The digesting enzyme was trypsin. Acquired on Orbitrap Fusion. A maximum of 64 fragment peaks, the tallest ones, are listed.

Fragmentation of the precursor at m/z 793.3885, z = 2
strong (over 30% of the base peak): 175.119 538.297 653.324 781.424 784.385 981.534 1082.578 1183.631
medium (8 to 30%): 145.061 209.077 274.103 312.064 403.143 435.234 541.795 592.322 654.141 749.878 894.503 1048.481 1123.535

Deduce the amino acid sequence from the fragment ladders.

Taking the precursor at m/z 793.3885 with its charge of 2+, we get a neutral mass of 1584.762 Da.

y ions in order from the C-terminus, measured from water plus a proton (19.018):
y1 175.119: +156.101 = R
y? 538.297: +363.178 = residues not identified by this step
y? 653.324: +115.027 = D
y? 781.424: +128.100 = K
y? 894.503: +113.079 = L/I
y? 981.534: +87.031 = S
y? 1082.578: +101.044 = T
y? 1183.631: +101.053 = T
Delta mass, final y ion to intact peptide (MH+): 402.14 = residues not identified by this step

b series, N-terminal residue first, counted from a proton (1.007):
b2 145.061: +144.054 = a gap that may be G + S (this step gives no order)
b3 274.103: +129.042 = E
b4 403.143: +129.040 = E
b? 1048.481: +645.338 = residues not identified by this step

Result: {144.054}EETTSLKD{363.178}R, incomplete where a mass is shown. Read L as L or I.

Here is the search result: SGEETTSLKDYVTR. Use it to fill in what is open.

144.054 = SG (calculated 144.053)
363.178 = YVT (calculated 363.179)
Whole peptide: calculated 1584.763 Da, measured 1584.762.

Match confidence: 0.99
Annotation:
b2 145.061
y1 175.119
b3 274.103
b4 403.143
y4 538.297
y9^2 541.795
y10^2 592.322
y5 653.324
y13^2 749.878
y6 781.424
prec-18^2 784.385
y7 894.503
y8 981.534
b10 1048.481
y9 1082.578
y10 1183.631